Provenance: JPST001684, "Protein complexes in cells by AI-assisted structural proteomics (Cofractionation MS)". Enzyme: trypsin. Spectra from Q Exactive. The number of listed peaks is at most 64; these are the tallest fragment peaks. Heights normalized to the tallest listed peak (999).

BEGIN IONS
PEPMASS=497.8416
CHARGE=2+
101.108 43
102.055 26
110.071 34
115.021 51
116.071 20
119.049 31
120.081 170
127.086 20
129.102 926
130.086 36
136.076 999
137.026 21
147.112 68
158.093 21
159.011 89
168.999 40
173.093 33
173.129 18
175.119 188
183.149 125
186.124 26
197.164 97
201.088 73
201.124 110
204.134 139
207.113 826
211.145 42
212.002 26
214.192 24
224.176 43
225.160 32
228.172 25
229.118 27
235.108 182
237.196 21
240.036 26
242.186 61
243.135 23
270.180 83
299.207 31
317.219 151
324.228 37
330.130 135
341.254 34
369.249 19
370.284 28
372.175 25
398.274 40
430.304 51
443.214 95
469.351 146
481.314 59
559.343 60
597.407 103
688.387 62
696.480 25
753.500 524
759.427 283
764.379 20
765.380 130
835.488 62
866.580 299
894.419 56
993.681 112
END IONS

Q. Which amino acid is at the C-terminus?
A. Arginine, symbol R.

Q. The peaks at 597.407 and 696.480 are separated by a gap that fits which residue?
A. The difference is 99.073, which corresponds to valine (V), residue mass 99.068.

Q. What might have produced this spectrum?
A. KLGVVPILR [0.99]

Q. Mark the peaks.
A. 175.119 -> y1; 597.407 -> y5; 696.480 -> y6; 753.500 -> y7; 866.580 -> y8; 242.186 -> b2; 299.207 -> b3; 398.274 -> b4; 158.093 -> y1-NH3; 481.314 -> y4-NH3; 224.176 -> b2-H2O; 225.160 -> b2-NH3; 101.108 -> a1; 214.192 -> a2; 370.284 -> a4; 270.180 -> int(LGV); 324.228 -> int(PIL); 369.249 -> int(LGVV)

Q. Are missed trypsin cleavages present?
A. Uncut after K1; total 1.

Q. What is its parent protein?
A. Uracil phosphoribosyltransferase (upp, P39149), residues 71 to 79.

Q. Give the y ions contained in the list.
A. y1, y5, y6, y7 and y8.